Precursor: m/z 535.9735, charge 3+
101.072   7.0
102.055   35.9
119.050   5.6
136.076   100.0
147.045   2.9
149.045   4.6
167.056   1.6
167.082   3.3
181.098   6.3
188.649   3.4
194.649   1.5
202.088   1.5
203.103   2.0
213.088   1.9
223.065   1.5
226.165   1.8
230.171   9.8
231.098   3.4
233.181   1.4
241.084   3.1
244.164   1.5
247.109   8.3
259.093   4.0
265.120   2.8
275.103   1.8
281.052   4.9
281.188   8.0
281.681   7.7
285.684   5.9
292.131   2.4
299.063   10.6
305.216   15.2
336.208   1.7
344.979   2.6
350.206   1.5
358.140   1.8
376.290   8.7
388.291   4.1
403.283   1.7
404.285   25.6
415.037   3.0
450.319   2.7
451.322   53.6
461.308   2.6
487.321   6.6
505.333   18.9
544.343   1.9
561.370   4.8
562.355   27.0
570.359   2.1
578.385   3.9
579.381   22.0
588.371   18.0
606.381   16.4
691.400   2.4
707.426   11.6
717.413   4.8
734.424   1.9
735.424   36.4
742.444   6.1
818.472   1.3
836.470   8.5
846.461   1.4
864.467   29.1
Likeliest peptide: [+304.2071]-VTTEEYQK[+304.2071]
Probability correct: 0.99
Competing matches: -
Chemical formula: C59[13C]14H118N12[15N]4O23
Protein match: MICOS complex subunit Mic19 (Chchd3, Q9CRB9)
Protein positions: 158-165
Neutral mass: 1604.899 Da
Order not shown by the fragments: none
Assignments: 101.072 [immonium Q] | 102.055 [immonium E] | 136.076 [immonium Y] | 203.103 [TT internal] | 213.088 [TE-H2O internal] | 226.165 [y1++] | 231.098 [TE internal] | 241.084 [EE-H2O internal] | 259.093 [EE internal] | 281.681 [y2-NH3++] | 292.131 [YQ internal] | 305.216 [whole tag] | 376.290 [a1] | 404.285 [b1] | 451.322 [y1] | 487.321 [b2-H2O] | 505.333 [b2] | 561.370 [y2-H2O] | 562.355 [y2-NH3] | 578.385 [a3] | 579.381 [y2] | 588.371 [b3-H2O] | 606.381 [b3] | 707.426 [a4] | 717.413 [b4-H2O] | 735.424 [b4] | 742.444 [y3] | 836.470 [a5] | 846.461 [b5-H2O] | 864.467 [b5]

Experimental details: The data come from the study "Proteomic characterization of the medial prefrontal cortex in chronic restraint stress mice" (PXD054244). The sample was obtained from Mus musculus. The sample: material: medial prefrontal cortex. The digesting enzyme was trypsin. MS/MS acquired on Orbitrap Fusion Lumos.